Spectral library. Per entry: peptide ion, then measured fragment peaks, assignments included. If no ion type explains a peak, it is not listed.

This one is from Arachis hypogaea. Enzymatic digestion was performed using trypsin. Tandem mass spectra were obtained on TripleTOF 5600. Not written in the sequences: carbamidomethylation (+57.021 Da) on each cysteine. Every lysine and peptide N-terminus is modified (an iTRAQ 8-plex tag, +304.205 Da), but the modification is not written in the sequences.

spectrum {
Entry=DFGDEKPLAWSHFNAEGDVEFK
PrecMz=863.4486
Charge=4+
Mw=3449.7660
m/z intensidad asignación
451.3112 100 y1
420.2320 79 b1
998.5555 56 y6
2253.1487 51 b14
1581.8666 50 b9
110.0708 46 imm(H)
739.3651 39 b4
1198.6321 36 y8
2724.3604 31 b19
927.9907 30 b11^2+
709.4241 29 y3-H2O
941.5265 29 y5
159.0904 27 imm(W)
1312.6888 27 y9
868.3892 27 b5
2139.1077 25 b13
1353.6492 23 b19-H2O^2+
918.9848 22 b11-H2O^2+
775.3986 20 b15^3+
1974.0076 20 b12-H2O
282.1793 20 int PLA
1067.5505 19 y16-NH3^2+
1110.5674 18 y7-NH3
875.7568 18 b18^3+
539.3140 17 a2
}
Reliability: 0.99